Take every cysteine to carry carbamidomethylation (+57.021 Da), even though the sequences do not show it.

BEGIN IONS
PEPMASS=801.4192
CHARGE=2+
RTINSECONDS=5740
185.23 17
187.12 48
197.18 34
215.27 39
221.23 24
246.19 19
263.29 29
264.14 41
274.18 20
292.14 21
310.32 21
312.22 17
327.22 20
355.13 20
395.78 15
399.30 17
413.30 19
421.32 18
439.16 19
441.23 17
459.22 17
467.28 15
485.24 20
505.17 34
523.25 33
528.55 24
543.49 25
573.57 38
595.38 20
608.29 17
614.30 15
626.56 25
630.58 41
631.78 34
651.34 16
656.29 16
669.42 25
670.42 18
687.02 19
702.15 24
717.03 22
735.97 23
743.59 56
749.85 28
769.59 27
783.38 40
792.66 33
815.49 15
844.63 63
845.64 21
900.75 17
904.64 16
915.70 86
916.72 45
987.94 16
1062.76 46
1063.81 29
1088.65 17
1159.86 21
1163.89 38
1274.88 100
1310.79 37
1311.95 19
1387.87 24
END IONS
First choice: QYFTFATLSPTGIR (high)
Mods: none
Calculated monoisotopic mass: 1600.8249 Da
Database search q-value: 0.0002
Organism: Deinococcus radiodurans
Precursor neutral mass: 1600.824 Da
Residues the ladder does not order: Q1-Y2, P10-R14
Ion assignments:
* 543.49 = y5
* 630.58 = y6
* 743.59 = y7
* 844.63 = y8
* 915.70 = y9
* 1062.76 = y10
* 1163.89 = y11
* 1310.79 = y12
* 656.29 = y12++
* 292.14 = b2
* 274.18 = b2-H2O
* 421.32 = b3-H2O
* 669.42 = b5-H2O
* 264.14 = a2
* 792.66 = precursor-H2O++
* 845.64 = y8 isotope
* 916.72 = y9 isotope
* 1063.81 = y10 isotope
* 1311.95 = y12 isotope

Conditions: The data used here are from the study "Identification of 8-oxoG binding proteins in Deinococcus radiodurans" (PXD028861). Species sampled: Deinococcus radiodurans R1 = ATCC 13939 = DSM 20539. Experimental condition: strain: R1 (ATCC 13939); material: whole-cell lysate; genotype: wild type; treatment: 8-oxoG-modified RNA bait; medium: TGY; time: harvested at OD600 0.8; extract: RNA affinity pull-down eluate. Cleaved with trypsin. The experiment used HCD for fragmentation. Fragment tolerance: 0.5 m/z.